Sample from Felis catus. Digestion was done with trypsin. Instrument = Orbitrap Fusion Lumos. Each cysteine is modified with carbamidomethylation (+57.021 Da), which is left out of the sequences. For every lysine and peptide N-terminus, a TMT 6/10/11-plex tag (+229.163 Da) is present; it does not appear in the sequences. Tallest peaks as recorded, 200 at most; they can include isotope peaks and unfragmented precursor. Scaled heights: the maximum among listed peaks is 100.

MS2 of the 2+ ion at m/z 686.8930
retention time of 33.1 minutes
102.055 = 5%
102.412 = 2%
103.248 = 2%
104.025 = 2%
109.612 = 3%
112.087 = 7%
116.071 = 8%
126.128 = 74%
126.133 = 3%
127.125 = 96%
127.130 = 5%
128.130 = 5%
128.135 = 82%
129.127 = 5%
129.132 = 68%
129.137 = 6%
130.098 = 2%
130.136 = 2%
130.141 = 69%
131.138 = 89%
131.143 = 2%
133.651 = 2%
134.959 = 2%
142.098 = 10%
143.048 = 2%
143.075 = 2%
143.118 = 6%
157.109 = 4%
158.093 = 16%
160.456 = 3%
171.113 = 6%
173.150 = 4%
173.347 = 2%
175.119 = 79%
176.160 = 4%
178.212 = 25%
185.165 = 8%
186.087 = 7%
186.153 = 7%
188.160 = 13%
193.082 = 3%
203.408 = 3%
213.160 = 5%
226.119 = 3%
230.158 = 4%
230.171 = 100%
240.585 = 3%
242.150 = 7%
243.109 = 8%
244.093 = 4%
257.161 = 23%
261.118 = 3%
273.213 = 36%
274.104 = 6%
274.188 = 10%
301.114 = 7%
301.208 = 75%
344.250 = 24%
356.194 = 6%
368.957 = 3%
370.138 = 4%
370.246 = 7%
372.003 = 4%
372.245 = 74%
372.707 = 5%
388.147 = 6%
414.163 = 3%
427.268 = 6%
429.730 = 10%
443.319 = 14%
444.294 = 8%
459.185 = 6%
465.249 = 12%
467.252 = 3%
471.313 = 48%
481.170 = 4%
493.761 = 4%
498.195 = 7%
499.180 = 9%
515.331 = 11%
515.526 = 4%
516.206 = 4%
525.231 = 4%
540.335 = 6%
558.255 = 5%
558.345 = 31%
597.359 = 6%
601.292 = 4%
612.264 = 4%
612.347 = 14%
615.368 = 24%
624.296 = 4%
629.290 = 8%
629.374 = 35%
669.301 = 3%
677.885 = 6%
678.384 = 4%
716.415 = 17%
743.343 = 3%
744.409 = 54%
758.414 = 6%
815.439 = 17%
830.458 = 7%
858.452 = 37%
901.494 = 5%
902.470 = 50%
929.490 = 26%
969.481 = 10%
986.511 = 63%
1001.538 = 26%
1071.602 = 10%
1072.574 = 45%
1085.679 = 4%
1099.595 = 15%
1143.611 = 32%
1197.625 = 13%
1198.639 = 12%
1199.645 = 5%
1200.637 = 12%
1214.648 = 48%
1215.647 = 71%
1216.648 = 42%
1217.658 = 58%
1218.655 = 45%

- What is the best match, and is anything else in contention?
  {"AAVSGENAGLVR": "99%"}

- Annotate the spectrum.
  imm(E) at 102.055, imm(R-NH3) at 112.087, tag reporter at 126.128, tag reporter at 126.133, tag reporter at 127.125, tag reporter at 127.130, tag reporter at 128.130, tag reporter at 128.135, tag reporter at 129.127, tag reporter at 129.132, tag reporter at 129.137, tag reporter at 130.136, tag reporter at 130.141, tag reporter at 131.138, tag reporter at 131.143, int. AV-CO at 143.118, y1-H2O at 157.109, y1-NH3 at 158.093, int. AV at 171.113, y1 at 175.119, int. LV-CO at 185.165, int. NA at 186.087, int. LV at 213.160, tag ion at 230.171, int. AGL at 242.150, int. NAG at 243.109, int. EN at 244.093, y2-NH3 at 257.161, a1 at 273.213, int. SGE at 274.104, y2 at 274.188, int. GEN at 301.114, b1 at 301.208, a2 at 344.250, int. NAGL at 356.194, y3-NH3 at 370.246, b2 at 372.245, int. SGEN at 388.147, y4-NH3 at 427.268, a3 at 443.319, y4 at 444.294, b3 at 471.313, y5 at 515.331, b4-H2O at 540.335, b4 at 558.345, b5-H2O at 597.359, y6-NH3 at 612.347, b5 at 615.368, y6 at 629.374, parent-H2O++ at 677.885, parent-H2O++ M+1 at 678.384, a6 at 716.415, b6 at 744.409, y7 at 758.414, y8 at 815.439, a7 at 830.458, b7 at 858.452, a8 at 901.494, y9 at 902.470, b8 at 929.490, b9-NH3 at 969.481, b9 at 986.511, y10 at 1001.538, a10 at 1071.602, y11 at 1072.574, b10 at 1099.595

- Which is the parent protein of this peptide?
  Inter-alpha-trypsin inhibitor heavy chain H1 (ITIH1, A0ABI8AD18), residues 125 to 136.

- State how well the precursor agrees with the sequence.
  Calculation gives m/z 686.8909, hence an error of +3.0 ppm.

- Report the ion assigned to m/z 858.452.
  The identity of the m/z 858.452 peak is b7: the first 7 residues (AAVSGEN), charge 1+.